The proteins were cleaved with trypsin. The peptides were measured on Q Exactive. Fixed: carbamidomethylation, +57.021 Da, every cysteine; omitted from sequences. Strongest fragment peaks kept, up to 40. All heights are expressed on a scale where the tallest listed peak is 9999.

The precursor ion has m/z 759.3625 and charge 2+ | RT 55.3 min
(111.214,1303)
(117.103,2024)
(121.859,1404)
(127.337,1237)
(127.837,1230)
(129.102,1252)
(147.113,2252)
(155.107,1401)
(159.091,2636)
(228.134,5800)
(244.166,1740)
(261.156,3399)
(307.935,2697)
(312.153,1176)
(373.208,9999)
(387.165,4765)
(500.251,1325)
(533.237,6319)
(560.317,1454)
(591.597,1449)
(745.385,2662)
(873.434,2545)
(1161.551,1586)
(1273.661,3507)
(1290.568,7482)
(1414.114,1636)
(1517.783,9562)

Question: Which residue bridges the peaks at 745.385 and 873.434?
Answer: The spacing comes out at 128.049. That corresponds to glutamine (Q), residue mass 128.059.

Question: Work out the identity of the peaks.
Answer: 129.102 [y1-H2O]; 147.113 [y1]; 228.134 [b2]; 373.208 [y3]; 533.237 [y4]; 745.385 [y6]; 873.434 [y7]; 1161.551 [y10]

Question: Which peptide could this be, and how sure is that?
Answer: VQENSSQLVCPEK [90%]